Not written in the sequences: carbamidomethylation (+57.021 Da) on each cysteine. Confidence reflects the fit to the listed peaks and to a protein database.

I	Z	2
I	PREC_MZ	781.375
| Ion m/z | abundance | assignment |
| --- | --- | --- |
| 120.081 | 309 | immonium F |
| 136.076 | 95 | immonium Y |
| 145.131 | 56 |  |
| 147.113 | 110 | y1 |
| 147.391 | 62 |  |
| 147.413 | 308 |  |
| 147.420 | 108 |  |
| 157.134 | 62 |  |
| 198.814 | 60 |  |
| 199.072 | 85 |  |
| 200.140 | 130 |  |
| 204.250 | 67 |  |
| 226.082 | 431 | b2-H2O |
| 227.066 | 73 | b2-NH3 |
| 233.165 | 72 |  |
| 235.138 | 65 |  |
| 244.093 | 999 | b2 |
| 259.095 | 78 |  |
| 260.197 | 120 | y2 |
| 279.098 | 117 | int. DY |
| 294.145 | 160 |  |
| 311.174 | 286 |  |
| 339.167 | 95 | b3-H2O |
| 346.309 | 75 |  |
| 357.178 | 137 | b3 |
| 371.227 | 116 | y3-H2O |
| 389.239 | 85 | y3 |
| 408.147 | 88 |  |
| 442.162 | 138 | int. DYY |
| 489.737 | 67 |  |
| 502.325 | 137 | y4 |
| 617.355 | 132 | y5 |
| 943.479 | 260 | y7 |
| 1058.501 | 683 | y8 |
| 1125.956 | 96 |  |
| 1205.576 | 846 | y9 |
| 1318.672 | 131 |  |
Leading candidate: ENIFDYYDIEIK [confident]
Formula: C73H104N14O24 | Intensity explained: 70% | Bond coverage: 9 of 11 | Protein: tRNA pseudouridine synthase (LOC113504525, A0A7E5WPR4) | Neutral mass: 1560.735 Da

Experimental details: Species listed for the study: Spodoptera frugiperda and Trichoplusia ni. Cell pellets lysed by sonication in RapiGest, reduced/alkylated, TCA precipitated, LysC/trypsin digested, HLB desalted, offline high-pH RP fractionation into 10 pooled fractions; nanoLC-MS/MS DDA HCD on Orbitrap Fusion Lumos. Sample conditions: strain: High Five; material: cells; extract: tryptic peptides, high pH reversed-phase prefractionated; method: MaxQuant Andromeda peak list, HCD FTMS. Enzymatic digestion was performed using trypsin. Processing: isotope clusters collapsed and converted to charge 1; other peaks left as measured.